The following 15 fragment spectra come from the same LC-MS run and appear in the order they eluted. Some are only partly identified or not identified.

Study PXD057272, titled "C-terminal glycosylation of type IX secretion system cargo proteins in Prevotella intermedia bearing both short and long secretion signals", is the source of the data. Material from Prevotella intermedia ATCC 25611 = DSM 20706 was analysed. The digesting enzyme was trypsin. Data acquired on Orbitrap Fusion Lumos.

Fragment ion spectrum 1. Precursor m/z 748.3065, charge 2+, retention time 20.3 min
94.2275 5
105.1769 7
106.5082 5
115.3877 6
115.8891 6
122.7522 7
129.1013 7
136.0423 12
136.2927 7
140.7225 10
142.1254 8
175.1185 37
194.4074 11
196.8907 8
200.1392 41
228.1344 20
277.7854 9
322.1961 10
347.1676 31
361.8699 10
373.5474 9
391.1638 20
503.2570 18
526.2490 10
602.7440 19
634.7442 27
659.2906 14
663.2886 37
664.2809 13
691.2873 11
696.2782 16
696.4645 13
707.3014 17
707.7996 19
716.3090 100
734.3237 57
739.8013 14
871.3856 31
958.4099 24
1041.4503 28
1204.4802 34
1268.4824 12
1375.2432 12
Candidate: NLM(+31.99)M(+15.99)SHAC(+57.02)GVGDR
Certainty: 90%
Close rivals: -
Matched intensity: 71% | Neutral mass: 1494.598 Da | Stretches of unproven order: G9-V10, G11-D12
What each peak is:
y1 175.1185
y3 347.1676
y5 503.2570
y6 663.2886
y7 734.3237
y8 871.3856
y9 958.4099
y11 1268.4824
y11++ 634.7442
y12++ 691.2873
b2 228.1344
b3 391.1638
y7-H2O 716.3090
y10-CH4SO 1041.4503
y11-CH4SO 1204.4802
y11-CH4SO++ 602.7440
y12-CH4SO++ 659.2906
a2 200.1392
parent-NH3++ 739.8013

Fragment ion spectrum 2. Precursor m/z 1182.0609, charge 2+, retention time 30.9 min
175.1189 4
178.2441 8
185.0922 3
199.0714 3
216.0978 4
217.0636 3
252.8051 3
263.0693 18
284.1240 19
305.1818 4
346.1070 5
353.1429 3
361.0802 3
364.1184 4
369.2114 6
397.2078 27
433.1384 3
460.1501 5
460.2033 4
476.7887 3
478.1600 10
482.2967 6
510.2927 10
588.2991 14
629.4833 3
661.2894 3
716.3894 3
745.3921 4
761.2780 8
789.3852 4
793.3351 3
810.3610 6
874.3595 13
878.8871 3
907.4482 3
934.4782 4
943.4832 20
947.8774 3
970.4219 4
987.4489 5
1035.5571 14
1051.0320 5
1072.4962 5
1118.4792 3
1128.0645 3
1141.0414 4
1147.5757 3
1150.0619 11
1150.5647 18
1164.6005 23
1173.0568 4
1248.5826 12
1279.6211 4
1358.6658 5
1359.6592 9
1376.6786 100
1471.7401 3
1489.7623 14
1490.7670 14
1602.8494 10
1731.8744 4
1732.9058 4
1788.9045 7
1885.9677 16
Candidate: M(+15.99)DTNPGELIPEEYRKP(+15.99)GEGAK
Certainty: 50%
Close rivals: something else, probability 50%
Neutral mass: 2362.107 Da
What each peak is:
y11 1279.6211
y12 1376.6786
y13 1489.7623
y13++ 745.3921
y14 1602.8494
y15 1731.8744
y16 1788.9045
y17 1885.9677
y17++ 943.4832
y19++ 1051.0320
b2 263.0693
b3 364.1184
b4 478.1600
b7 761.2780
b8 874.3595
b9 987.4489
y12-H2O 1358.6658
y12-NH3 1359.6592
y13-H2O 1471.7401
y17-H2O++ 934.4782
b2-CH4SO 199.0714
b3-H2O 346.1070
b4-H2O 460.1501
b8-CH4SO 810.3610
b9-NH3 970.4219
parent-CH4SO++ 1150.0619
parent-H2O++ 1173.0568
int(TN) 216.0978
int(PGE) 284.1240
int(PGEL) 397.2078
int(PGELI) 510.2927
parent-CH4SO++ isotope 1150.5647
y13 isotope 1490.7670

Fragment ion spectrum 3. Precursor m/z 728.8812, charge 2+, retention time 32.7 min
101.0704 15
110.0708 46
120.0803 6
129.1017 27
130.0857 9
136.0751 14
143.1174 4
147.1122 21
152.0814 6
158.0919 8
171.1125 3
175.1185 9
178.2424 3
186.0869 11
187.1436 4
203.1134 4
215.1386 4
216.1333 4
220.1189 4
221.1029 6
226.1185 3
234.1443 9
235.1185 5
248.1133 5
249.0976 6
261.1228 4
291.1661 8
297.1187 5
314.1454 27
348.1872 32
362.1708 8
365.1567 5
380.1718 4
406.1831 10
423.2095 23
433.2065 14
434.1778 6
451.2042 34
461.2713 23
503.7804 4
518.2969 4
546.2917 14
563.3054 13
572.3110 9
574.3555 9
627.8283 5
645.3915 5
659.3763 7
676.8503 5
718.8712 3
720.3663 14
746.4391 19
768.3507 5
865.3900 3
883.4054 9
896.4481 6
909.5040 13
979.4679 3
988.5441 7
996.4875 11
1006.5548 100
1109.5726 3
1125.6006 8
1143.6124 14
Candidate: NAQHP(+15.99)FTAIIGGSK
Certainty: 55%
Close rivals: something else, probability 45%
Neutral mass: 1455.748 Da
What each peak is:
y1 147.1122
y2 234.1443
y3 291.1661
y4 348.1872
y5 461.2713
y6 574.3555
y7 645.3915
y8 746.4391
y10 1006.5548
y10++ 503.7804
y11 1143.6124
y11++ 572.3110
b2 186.0869
b3 314.1454
b4 451.2042
b8 883.4054
b9 996.4875
b10 1109.5726
y1-H2O 129.1017
y1-NH3 130.0857
y2-H2O 216.1333
y10-H2O 988.5441
y11-H2O 1125.6006
y11-H2O++ 563.3054
y12-NH3++ 627.8283
b3-NH3 297.1187
b4-NH3 434.1778
b8-H2O 865.3900
b9-NH3 979.4679
a2 158.0919
a4 423.2095
parent-NH3++ 720.3663
int(IG-CO) 143.1174
int(IG) 171.1125
int(P(+15.99)F) 261.1228
int(P(+15.99)FT) 362.1708
int(P(+15.99)FTA) 433.2065
int(P(+15.99)FTAI) 546.2917
int(P(+15.99)FTAII) 659.3763
Imm-Q 101.0704
Imm-H 110.0708
Imm-F 120.0803

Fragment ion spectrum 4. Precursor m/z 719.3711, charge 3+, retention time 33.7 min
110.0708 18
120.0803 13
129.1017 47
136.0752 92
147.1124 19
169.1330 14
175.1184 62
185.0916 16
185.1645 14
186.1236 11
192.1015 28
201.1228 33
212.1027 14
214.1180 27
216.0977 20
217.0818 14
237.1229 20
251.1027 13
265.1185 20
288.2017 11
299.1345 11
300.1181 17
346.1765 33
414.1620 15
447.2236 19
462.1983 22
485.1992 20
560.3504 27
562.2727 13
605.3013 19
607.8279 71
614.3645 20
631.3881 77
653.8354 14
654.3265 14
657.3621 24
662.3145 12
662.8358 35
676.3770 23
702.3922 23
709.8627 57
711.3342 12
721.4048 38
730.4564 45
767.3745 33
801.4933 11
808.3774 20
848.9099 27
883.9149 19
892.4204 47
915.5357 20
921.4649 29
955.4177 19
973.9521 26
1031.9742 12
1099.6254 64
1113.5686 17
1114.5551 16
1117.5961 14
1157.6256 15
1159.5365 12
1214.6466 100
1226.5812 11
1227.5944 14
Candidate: YTNTYSIVPSDNAVATVK(+57.02)R
Certainty: 70%
Close rivals: something else, probability 30%
Neutral mass: 2155.091 Da
What each peak is:
y1 175.1184
y4 560.3504
y5 631.3881
y6 730.4564
y7 801.4933
y8 915.5357
y10 1117.5961
y11 1214.6466
y11++ 607.8279
y12++ 657.3621
b2 265.1185
y5-NH3 614.3645
b4-H2O 462.1983
a2 237.1229
int(PSD) 300.1181
int(PSDN) 414.1620
int(PSDNA) 485.1992
Imm-Y 136.0752

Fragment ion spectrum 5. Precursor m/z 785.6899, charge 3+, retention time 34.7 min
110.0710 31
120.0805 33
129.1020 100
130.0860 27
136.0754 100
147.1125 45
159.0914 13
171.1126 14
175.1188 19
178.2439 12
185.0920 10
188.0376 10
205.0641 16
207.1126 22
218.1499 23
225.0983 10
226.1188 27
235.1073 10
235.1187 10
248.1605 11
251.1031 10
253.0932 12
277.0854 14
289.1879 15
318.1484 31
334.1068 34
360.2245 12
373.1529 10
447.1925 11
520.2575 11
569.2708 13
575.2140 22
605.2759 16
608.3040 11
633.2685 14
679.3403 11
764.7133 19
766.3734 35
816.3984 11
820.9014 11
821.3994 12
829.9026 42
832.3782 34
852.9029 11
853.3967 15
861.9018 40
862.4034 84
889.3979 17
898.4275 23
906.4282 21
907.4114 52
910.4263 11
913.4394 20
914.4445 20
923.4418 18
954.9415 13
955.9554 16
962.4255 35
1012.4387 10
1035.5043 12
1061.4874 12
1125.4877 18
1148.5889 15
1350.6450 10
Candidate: LGM(+15.99)EWPQM(+31.99)SDLKGWQC(+57.02)AAAK
Certainty: 20%
Close rivals: LGM(+15.99)EWPQMSDLKGW(+31.99)QC(+57.02)AAAK, probability 10%; LGMEWPQM(+31.99)SDLKGW(+15.99)QC(+57.02)AAAK, probability 10%; something else, probability 60%
The site of the modification is ambiguous.
Neutral mass: 2354.048 Da
What each peak is under the best match:
y1 147.1125
y2 218.1499
y3 289.1879
y4 360.2245
y5 520.2575
y15++ 861.9018
y16++ 954.9415
b2 171.1126
b3 318.1484
b4 447.1925
b5 633.2685
y1-H2O 129.1020
y1-NH3 130.0860
y15-H2O++ 852.9029
y15-NH3++ 853.3967
b5-CH4SO 569.2708
a5 605.2759
int(GM(+15.99)E) 334.1068
Imm-W 159.0914

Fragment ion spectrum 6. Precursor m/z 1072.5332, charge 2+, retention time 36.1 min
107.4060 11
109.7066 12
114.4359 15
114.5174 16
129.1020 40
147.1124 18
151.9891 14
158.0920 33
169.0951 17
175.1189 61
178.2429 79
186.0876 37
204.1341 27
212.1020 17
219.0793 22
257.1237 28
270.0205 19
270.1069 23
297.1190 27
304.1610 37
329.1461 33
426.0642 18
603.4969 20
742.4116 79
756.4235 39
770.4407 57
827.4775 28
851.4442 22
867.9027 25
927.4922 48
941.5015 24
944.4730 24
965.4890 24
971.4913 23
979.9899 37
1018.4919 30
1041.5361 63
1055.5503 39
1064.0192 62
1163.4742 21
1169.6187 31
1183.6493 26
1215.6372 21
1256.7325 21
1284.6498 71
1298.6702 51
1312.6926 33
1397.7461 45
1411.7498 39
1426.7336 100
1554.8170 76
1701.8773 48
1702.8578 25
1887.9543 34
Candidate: unidentified
Neutral mass: 2143.052 Da

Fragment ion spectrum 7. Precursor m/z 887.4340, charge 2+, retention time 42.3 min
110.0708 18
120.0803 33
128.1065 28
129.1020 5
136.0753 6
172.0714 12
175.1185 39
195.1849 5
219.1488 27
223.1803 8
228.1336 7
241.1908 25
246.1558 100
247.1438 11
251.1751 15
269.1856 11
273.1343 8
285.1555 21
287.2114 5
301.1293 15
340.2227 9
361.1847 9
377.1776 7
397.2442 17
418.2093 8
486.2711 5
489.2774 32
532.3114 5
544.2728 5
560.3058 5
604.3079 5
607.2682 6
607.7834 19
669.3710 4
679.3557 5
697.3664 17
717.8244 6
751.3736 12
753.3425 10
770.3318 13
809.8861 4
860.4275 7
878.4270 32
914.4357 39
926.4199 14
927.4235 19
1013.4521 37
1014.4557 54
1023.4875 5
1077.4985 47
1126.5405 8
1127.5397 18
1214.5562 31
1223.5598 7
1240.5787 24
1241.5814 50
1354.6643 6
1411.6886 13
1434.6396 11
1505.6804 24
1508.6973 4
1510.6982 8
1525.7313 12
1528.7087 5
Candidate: (+42.01)-LLAGYHYYFDKDAR
Certainty: 90%
Close rivals: -
Matched intensity: 62% | Neutral mass: 1772.853 Da | Stretches of unproven order: none
What each peak is:
y1 175.1185
y2 246.1558
y3 361.1847
y4 489.2774
y5 604.3079
y6 751.3736
y7 914.4357
y8 1077.4985
y9 1214.5562
y9++ 607.7834
y11 1434.6396
y11++ 717.8244
y12 1505.6804
y12++ 753.3425
y13++ 809.8861
b2 269.1856
b3 340.2227
b4 397.2442
b5 560.3058
b6 697.3664
b7 860.4275
b8 1023.4875
b12 1528.7087
b2-H2O 251.1751
b6-H2O 679.3557
b12-H2O 1510.6982
a1 128.1065
a2 241.1908
a5 532.3114
a6 669.3710
parent-H2O++ 878.4270
int(YH-CO) 273.1343
int(YH) 301.1293
Imm-H 110.0708
Imm-F 120.0803
Imm-Y 136.0753

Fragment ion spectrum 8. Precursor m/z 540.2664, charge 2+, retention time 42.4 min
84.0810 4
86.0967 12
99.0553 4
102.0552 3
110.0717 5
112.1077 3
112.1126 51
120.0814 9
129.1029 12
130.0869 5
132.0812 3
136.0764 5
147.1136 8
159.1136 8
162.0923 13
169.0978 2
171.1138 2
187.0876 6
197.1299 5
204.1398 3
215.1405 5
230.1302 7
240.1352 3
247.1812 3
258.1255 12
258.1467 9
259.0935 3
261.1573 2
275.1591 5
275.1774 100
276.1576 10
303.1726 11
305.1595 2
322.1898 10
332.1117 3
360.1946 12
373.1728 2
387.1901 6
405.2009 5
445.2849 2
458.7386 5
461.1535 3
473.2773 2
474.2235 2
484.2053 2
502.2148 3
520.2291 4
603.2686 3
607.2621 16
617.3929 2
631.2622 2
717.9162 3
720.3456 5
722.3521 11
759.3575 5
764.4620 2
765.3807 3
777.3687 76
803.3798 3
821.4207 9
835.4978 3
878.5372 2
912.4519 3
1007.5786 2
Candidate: (+26.02)-YLGLSDEEK
Certainty: 80%
Close rivals: something else, probability 20%
Neutral mass: 1078.518 Da
What each peak is:
y1 147.1136
y2 276.1576
y3 405.2009
y4 520.2291
y5 607.2621
y6 720.3456
y7 777.3687
b2 303.1726
b3 360.1946
b4 473.2773
y1-H2O 129.1029
y1-NH3 130.0869
y2-H2O 258.1467
y3-H2O 387.1901
y4-H2O 502.2148
y7-H2O 759.3575
a1 162.0923
a2 275.1774
a4 445.2849
int(LG) 171.1138
int(EE) 259.0935
int(SDE) 332.1117
int(GLSD) 373.1728
int(SDEE) 461.1535
Imm-K-NH3 84.0810
Imm-L/I 86.0967
Imm-E 102.0552
Imm-Y 136.0764

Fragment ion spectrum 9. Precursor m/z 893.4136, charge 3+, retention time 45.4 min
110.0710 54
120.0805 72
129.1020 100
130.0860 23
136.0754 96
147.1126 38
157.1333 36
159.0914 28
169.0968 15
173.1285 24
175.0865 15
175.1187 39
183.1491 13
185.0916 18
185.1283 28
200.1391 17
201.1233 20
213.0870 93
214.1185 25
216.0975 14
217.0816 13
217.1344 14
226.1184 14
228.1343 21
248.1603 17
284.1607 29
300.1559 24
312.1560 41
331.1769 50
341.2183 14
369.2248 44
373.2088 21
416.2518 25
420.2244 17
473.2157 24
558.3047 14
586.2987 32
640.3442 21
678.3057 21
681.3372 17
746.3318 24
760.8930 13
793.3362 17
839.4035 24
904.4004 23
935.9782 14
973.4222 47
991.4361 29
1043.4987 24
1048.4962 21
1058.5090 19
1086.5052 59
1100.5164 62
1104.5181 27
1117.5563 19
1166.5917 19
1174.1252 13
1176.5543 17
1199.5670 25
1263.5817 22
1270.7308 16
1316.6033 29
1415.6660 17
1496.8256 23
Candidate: ATYHLC(+57.02)GTSLPDVYGGFGTNFAW(+15.99)K
Certainty: 75%
Close rivals: something else, probability 25%
Neutral mass: 2677.219 Da
What each peak is:
y1 147.1126
y3 420.2244
y5 681.3372
y7 839.4035
y9 1043.4987
y10 1100.5164
y11 1263.5817
b4 473.2157
b5 586.2987
b6 746.3318
b8 904.4004
b9 991.4361
b10 1104.5181
b12 1316.6033
b13 1415.6660
y1-H2O 129.1020
y1-NH3 130.0860
y2-H2O 331.1769
b9-H2O 973.4222
b10-H2O 1086.5052
a5 558.3047
int(SL-CO) 173.1285
int(PD-CO) 185.0916
int(SL) 201.1233
int(PD) 213.0870
int(TN) 216.0975
int(PDV) 312.1560
Imm-H 110.0710
Imm-F 120.0805
Imm-Y 136.0754
Imm-W 159.0914

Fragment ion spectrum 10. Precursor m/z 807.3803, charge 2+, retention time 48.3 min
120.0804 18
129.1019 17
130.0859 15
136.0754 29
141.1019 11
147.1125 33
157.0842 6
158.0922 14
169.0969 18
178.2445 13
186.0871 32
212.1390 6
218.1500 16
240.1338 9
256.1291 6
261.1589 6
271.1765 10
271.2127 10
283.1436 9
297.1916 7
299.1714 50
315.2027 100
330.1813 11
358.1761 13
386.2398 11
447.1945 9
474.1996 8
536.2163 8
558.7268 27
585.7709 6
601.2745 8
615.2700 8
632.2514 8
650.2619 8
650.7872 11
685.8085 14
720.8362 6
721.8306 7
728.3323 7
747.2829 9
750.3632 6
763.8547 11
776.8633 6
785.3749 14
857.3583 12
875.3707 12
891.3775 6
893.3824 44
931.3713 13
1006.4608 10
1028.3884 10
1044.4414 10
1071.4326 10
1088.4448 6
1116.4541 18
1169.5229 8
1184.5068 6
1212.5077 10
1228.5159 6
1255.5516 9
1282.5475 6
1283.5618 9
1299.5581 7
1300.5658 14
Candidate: NALFYLPENLAPAK with an iron(III) ion in place of three protons (+52.911 Da) (unlocalised)
Certainty: 90%
Close rivals: -
Neutral mass: 1612.746 Da
What each peak is:
y1 147.1125
y2 218.1500
y3 315.2027
y4 386.2398
y13++ 750.3632
b2 186.0871
b3 299.1714
b10 1228.5159
b11 1299.5581
y1-H2O 129.1019
y1-NH3 130.0859
y3-H2O 297.1916
a2 158.0922
a3 271.1765
int(AP-CO) 141.1019
int(AP) 169.0969
int(APA) 240.1338
int(LF) 261.1589
Imm-F 120.0804
Imm-Y 136.0754

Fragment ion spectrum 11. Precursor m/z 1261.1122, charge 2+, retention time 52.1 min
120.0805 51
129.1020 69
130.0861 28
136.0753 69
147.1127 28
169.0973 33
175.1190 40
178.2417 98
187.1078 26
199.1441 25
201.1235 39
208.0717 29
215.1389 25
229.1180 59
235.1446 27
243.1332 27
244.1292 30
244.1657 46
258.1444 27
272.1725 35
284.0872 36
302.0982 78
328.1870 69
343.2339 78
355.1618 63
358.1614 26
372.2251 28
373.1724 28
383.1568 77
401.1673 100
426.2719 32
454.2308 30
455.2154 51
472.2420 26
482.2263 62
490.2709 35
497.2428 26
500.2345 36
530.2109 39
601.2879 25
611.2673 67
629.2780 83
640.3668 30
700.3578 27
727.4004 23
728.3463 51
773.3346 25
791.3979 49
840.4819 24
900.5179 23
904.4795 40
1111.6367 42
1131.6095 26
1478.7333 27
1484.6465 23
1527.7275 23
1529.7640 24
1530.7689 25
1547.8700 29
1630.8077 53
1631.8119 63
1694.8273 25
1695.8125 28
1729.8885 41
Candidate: EGDVVEVVTDTSDGTILSAE(+14.02)M(+15.99)PVK
Certainty: 85%
Close rivals: something else, probability 15%
Matched intensity: 55% | From protein: Elongation factor P (efp, A0A2A6EID5) | Neutral mass: 2520.210 Da | Stretches of unproven order: E1-D3, T9-D10, T11-I16, S18-E20, P22-V23
What each peak is:
y1 147.1127
y3 343.2339
y4 490.2709
y7 791.3979
y8 904.4795
y14 1478.7333
y16 1694.8273
b3 302.0982
b4 401.1673
b5 500.2345
b6 629.2780
b7 728.3463
y1-H2O 129.1020
y1-NH3 130.0861
y4-CH4SO 426.2719
y6-CH4SO 640.3668
y7-CH4SO 727.4004
y8-CH4SO 840.4819
y11-CH4SO 1111.6367
y15-CH4SO 1529.7640
y16-CH4SO 1630.8077
y17-CH4SO 1729.8885
b3-H2O 284.0872
b4-H2O 383.1568
b5-H2O 482.2263
b6-H2O 611.2673
a4 373.1724
a5 472.2420
int(VVE) 328.1870
y15-CH4SO isotope 1530.7689
y16-CH4SO isotope 1631.8119

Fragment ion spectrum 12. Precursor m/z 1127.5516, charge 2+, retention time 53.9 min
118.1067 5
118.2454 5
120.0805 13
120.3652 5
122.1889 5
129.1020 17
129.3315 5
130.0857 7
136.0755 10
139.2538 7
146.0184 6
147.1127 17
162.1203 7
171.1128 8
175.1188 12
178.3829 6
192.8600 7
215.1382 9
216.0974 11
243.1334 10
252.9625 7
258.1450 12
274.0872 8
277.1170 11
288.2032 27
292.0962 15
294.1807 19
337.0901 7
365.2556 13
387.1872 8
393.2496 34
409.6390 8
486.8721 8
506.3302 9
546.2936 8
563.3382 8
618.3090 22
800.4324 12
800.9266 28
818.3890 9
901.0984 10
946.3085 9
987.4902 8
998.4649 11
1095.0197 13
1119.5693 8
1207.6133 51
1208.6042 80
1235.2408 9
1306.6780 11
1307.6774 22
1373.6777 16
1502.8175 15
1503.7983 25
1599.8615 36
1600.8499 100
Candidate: GSM(+15.99)FNTPPVVPIYTAMEN(+0.98)LR
Certainty: 85%
Close rivals: something else, probability 15%
Matched intensity: 48% | From protein: Phosphoserine aminotransferase (serC, A0A2D3L5L3) | Neutral mass: 2253.089 Da | Stretches of unproven order: G1-M3, F4-T6, P8-V9, P11-I12, Y13-N18
What each peak is:
y1 175.1188
y2 288.2032
y8 998.4649
y10 1208.6042
y11 1307.6774
y13 1503.7983
y14 1600.8499
y14++ 800.9266
b3 292.0962
b3-H2O 274.0872
int(NT) 216.0974
int(PPV) 294.1807
int(PPVV) 393.2496
int(PIYTA) 546.2936
Imm-F 120.0805
Imm-Y 136.0755

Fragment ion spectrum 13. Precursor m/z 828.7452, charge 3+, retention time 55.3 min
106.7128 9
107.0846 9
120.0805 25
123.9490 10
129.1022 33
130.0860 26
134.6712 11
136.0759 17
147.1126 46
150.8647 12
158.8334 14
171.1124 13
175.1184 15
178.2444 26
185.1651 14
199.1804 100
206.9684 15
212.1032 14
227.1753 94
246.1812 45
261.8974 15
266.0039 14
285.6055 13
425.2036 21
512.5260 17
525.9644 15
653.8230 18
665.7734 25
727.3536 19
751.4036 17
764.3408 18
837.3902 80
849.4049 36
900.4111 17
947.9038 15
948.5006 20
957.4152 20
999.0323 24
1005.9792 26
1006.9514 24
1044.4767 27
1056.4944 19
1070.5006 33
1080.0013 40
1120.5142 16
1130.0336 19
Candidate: IIVAGLEDPGPAYFIASEEEVVK, carrying a calcium ion in place of two protons (+37.947 Da) at an undetermined site
Certainty: 40%
Close rivals: something else, probability 60%
Neutral mass: 2483.214 Da
What each peak is:
y1 147.1126
y2 246.1812
y19++ 1044.4767
y20++ 1080.0013
b2 227.1753
b8 849.4049
y1-H2O 129.1022
y1-NH3 130.0860
a2 199.1804
int(VA) 171.1124
Imm-F 120.0805
Imm-Y 136.0759

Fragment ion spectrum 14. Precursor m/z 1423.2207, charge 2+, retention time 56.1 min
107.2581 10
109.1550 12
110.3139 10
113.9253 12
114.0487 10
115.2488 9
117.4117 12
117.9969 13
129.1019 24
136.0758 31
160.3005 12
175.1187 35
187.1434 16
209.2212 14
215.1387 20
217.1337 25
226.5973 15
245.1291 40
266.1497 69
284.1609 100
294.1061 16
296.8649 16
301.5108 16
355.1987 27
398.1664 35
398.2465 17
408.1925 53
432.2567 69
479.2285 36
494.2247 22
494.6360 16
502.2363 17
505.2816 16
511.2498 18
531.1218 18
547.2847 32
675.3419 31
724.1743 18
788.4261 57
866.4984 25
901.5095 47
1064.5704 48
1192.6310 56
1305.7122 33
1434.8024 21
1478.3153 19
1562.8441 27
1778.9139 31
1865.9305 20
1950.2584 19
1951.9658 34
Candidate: VTTIPFYASSSEQQIQYIIQDASVR isolated at M+1
Certainty: 65%
Close rivals: VTTIPFYASSSEQ(+0.98)QIQYIIQDASVR, probability 10%; VTTIPFYASSSEQQ(+0.98)IQYIIQDASVR, probability 10%
Neutral mass: 2844.427 Da (M+1 peak)
What each peak is under the best match:
y1 175.1187
y4 432.2567
y5 547.2847
y6 675.3419
y7 788.4261
y8 901.5095
y9 1064.5704
y10 1192.6310
y11 1305.7122
y17 1951.9658
b3-H2O 284.1609
int(TI-CO) 187.1434
int(TI) 215.1387
int(PF-CO) 217.1337
int(PF) 245.1291
int(PFY) 408.1925
int(PFYA) 479.2285
Imm-Y 136.0758

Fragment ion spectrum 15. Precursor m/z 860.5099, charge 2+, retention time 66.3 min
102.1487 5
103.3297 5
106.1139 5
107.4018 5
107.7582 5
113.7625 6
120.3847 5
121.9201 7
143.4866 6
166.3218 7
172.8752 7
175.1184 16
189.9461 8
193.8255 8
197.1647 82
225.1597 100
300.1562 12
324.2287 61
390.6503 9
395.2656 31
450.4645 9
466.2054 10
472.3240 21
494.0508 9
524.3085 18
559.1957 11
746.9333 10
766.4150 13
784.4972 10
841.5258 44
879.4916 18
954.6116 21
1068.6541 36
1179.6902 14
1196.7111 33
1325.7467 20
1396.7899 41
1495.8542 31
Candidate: (+26.02)-VVVAEQNLGQLAALLR
Certainty: 85%
Close rivals: something else, probability 15%
Matched intensity: 82% | Neutral mass: 1719.005 Da | Stretches of unproven order: V1-V2, Q10-A12, A13-L15
What each peak is:
y1 175.1184
y4 472.3240
y7 784.4972
y8 841.5258
y9 954.6116
y10 1068.6541
y11 1196.7111
y12 1325.7467
y13 1396.7899
y14 1495.8542
b2 225.1597
b3 324.2287
b4 395.2656
b5 524.3085
b7 766.4150
b8 879.4916
y11-NH3 1179.6902
a2 197.1647
int(VAE) 300.1562